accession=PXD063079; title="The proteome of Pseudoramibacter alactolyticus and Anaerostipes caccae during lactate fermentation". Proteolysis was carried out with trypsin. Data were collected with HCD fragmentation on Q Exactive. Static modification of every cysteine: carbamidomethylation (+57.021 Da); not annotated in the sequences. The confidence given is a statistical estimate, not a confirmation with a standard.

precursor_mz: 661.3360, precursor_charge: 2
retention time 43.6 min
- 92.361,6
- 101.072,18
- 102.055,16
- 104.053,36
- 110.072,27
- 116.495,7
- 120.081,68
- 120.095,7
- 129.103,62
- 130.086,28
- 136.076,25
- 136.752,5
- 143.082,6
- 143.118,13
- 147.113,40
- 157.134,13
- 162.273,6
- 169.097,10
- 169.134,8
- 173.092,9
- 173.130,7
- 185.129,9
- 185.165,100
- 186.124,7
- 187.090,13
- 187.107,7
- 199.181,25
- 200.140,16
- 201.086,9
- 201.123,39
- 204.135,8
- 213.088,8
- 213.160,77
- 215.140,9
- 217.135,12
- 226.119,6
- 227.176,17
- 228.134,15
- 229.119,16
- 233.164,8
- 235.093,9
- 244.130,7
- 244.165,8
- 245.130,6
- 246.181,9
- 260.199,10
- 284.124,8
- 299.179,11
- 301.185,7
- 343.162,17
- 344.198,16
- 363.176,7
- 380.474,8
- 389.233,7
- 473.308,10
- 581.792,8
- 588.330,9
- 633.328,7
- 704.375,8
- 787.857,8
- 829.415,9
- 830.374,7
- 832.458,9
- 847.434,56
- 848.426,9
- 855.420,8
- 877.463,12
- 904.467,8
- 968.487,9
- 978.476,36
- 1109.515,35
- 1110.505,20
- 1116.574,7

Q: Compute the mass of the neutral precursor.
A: Result 1320.657 Da; calc: (m/z − 1.00728) × 2.

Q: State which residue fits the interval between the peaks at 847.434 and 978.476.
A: With a residue mass of 131.040, methionine (M) matches the gap of 131.042.

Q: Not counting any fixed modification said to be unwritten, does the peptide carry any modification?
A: No modification to report.

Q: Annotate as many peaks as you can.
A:
  147.113 y1+
  246.181 y2+
  473.308 y4+
  588.330 y5+
  847.434 y8+
  978.476 y9+
  1109.515 y10+
  213.160 b2+
  344.198 b3+
  129.103 y1-H2O+
  130.086 y1-NH3+
  829.415 y8-H2O+
  185.165 a2+
  343.162 internal DNL
  104.053 immonium M

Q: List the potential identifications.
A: {"VIMMGAMDNLVK": "strong"}

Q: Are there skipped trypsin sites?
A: No.